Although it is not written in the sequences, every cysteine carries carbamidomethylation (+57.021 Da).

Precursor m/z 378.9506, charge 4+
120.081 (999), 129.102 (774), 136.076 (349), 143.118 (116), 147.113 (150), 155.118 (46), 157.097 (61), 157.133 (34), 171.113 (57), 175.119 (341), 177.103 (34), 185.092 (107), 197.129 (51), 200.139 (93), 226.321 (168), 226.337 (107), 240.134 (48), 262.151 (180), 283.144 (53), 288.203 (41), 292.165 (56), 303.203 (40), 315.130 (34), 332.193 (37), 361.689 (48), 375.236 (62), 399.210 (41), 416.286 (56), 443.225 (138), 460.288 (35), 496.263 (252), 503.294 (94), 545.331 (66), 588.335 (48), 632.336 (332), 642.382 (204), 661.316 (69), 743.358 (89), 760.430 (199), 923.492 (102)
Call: KQDAFYKEQLSR
Probability: 0.99
PTMs: none
Calculated mass: 1511.7732 Da
Intensity explained: 50%
Observed mass: 1511.773 Da
Fragment matches: b2-H2O++ = 120.08, Imm-Y = 136.08, y1 = 175.12, b2-NH3 = 240.13, y2 = 262.15, internal-YK = 292.17, internal-QDA = 315.13, y3 = 375.24, b4 = 443.23, y4 = 503.29, y5 = 632.34, y6 = 760.43, y7 = 923.49
Likely also present: DPELGVK (2+), giving y1 = 147.11, y3 = 303.20, y4 = 416.29, y5 = 545.33, y6 = 642.38

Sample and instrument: The sample comes from Rattus norvegicus. Recorded for this sample: strain: Brown Norway; material: visual cortex. Protein digestion was performed with trypsin. Analysis was carried out on Orbitrap Exploris 480.